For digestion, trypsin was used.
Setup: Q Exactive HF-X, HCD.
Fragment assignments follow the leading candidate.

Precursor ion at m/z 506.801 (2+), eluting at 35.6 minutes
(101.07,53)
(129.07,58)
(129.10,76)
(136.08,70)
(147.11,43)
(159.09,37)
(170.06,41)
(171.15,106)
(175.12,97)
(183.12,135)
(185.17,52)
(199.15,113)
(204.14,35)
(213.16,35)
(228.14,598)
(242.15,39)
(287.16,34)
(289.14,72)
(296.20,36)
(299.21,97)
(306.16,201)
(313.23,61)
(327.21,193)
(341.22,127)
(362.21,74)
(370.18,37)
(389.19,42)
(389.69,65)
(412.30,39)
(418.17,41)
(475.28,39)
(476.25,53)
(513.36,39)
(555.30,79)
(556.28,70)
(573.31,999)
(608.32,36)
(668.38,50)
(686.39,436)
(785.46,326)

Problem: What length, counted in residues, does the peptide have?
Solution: 11 residues in total.

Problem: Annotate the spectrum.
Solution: y1 = 147.11, y2 = 204.14, y4 = 362.21, y5 = 476.25, y6 = 573.31, y6^2+ = 287.16, y7 = 686.39, y8 = 785.46, b2 = 129.07, b3 = 228.14, b4 = 327.21, y1-H2O = 129.10, y6-H2O = 555.30, y6-NH3 = 556.28, y7-H2O = 668.38, a2 = 101.07, a4 = 299.21, int(VV-CO) = 171.15, int(VL-CO) = 185.17, int(VV) = 199.15, int(VL) = 213.16, int(PNGT) = 370.18

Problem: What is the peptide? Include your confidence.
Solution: GAVVLPNGTGK, secure, 99%